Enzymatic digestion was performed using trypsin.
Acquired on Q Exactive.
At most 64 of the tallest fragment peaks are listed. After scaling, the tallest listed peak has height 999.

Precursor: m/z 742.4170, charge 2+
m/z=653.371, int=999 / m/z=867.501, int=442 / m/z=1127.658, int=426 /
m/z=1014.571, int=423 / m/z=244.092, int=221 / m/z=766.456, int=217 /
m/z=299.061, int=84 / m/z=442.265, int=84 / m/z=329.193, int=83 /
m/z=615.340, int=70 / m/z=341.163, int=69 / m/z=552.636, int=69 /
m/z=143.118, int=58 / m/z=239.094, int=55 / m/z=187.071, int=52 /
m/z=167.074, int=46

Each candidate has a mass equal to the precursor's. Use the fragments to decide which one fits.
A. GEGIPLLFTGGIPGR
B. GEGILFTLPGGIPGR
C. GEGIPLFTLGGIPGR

B = GEGILFTLPGGIPGR.

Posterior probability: 99%
Labelled peaks: 329.193 = y3, 653.371 = y7, 766.456 = y8, 867.501 = y9, 1014.571 = y10, 1127.658 = y11, 187.071 = b2, 244.092 = b3